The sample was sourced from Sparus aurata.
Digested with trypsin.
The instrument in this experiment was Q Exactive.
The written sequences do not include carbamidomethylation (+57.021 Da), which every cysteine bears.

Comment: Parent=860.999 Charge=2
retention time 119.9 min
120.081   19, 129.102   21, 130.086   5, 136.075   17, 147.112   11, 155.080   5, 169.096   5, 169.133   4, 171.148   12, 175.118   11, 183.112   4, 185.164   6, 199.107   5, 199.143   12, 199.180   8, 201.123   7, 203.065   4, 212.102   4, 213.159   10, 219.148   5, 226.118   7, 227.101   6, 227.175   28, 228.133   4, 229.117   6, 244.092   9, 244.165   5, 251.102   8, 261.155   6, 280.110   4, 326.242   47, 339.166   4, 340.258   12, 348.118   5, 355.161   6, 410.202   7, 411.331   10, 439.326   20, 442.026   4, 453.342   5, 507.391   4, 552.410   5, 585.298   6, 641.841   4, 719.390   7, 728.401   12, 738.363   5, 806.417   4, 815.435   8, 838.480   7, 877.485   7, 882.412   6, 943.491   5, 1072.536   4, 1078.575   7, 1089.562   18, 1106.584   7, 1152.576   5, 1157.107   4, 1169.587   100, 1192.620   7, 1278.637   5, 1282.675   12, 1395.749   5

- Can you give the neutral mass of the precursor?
  The expression (m/z − 1.00728) × 2 evaluates to 1719.983 Da.

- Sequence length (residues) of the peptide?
  16 amino acid residues.

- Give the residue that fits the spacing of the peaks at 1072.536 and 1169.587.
  Difference 97.051, in line with proline (P) (residue mass 97.053).

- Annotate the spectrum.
  175.12 -> y1 +R | 728.40 -> y7 | 815.44 -> y8 +S | 943.49 -> y9 +Q | 1072.54 -> y10 +E | 1169.59 -> y11 +P | 585.30 -> y11²⁺ | 1282.68 -> y12 +L | 641.84 -> y12²⁺ | 1395.75 -> y13 +L | 227.18 -> b2 +LL | 326.24 -> b3 +V | 439.33 -> b4 +L | 552.41 -> b5 +L | 199.18 -> a2 | 411.33 -> a4 | 155.08 -> int. PG | 185.16 -> int. LV-CO | 199.11 -> int. PE-CO | 213.16 -> int. LV | 227.10 -> int. PE | 355.16 -> int. PEQ

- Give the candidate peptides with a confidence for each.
  LLVLLPEQSPGTLANR (99%)

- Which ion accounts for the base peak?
  The ion y11 accounts for m/z 1169.587: the last 11 residues (PEQSPGTLANR), charge 1+.